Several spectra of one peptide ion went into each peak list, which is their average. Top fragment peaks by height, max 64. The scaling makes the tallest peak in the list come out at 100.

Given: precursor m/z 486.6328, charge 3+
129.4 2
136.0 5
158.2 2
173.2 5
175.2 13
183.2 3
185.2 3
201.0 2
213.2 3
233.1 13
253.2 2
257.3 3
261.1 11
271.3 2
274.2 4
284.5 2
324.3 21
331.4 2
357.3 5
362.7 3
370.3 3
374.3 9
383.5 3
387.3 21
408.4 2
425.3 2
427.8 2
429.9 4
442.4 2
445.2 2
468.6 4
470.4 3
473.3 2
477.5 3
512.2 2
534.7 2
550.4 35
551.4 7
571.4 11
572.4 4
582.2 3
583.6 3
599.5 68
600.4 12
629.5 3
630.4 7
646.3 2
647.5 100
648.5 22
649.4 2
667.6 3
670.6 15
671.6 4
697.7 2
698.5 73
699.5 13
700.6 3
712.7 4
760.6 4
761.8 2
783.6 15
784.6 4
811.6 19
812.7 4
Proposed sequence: SIRLEVLPYLVR
Confidence in the match: almost certain, 99%
Other candidates: none in contention
Modifications: none
Elemental formula: C68H116N18O17
Calculated monoisotopic mass: 1456.8766 Da
Share of listed intensity explained: 76%
Interpreted peaks: 647.5 (y5), 698.5 (b6), 599.5 (b5), 550.4 (y4), 648.5 (y5 iso1), 387.3 (y3), 324.3 (y5++), 811.6 (b7), 783.6 (a7), 699.5 (b6 iso1), 175.2 (y1), 600.4 (b5 iso1), 571.4 (a5), 630.4 (y5-NH3), 357.3 (b3), 173.2 (a2), 812.7 (b7 iso1), 274.2 (y2), 760.6 (y6), 470.4 (b4), 370.3 (y3-NH3), 257.3 (y2-NH3), 183.2 (b2-H2O), 158.2 (y1-NH3), 761.8 (y6 iso1)

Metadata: The material is from Zea mays. Fragmentation mode: HCD. Expect fragment mass errors of up to 0.5 m/z.